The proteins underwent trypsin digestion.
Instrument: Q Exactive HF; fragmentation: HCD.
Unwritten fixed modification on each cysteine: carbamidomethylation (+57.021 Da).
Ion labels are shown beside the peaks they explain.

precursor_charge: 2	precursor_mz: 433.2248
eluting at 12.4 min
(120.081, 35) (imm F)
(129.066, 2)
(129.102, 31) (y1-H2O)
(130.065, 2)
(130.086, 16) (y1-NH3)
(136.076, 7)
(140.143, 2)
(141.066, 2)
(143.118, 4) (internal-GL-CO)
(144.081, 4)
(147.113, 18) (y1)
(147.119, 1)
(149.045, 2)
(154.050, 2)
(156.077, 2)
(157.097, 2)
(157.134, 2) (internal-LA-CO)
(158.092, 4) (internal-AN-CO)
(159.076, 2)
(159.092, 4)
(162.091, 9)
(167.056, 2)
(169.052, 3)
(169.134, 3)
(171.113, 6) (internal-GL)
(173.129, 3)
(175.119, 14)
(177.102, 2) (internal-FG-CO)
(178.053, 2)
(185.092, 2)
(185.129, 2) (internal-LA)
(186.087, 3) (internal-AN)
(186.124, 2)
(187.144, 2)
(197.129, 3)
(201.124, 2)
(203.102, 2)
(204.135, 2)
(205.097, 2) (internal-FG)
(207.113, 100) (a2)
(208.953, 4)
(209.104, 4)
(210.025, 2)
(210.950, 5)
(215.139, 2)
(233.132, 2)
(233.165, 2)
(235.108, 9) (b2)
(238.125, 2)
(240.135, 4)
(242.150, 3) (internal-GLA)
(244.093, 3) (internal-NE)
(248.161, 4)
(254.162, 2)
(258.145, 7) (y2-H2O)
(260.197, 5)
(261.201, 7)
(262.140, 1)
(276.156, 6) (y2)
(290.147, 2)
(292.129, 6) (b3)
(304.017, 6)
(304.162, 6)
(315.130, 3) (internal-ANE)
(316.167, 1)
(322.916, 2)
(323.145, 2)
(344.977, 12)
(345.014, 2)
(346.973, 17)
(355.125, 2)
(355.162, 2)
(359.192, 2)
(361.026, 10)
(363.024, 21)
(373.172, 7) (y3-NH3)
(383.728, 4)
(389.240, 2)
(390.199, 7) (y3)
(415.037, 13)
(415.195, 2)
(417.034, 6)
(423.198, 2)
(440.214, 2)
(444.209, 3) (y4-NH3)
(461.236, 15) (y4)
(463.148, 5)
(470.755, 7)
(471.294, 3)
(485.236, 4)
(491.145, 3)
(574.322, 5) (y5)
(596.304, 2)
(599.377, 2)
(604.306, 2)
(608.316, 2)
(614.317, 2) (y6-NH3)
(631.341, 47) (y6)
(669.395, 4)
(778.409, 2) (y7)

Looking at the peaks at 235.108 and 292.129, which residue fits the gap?
A difference of 57.021 is observed; it matches glycine (G), residue mass 57.021.

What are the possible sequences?
1) SFGLANEK - 0.99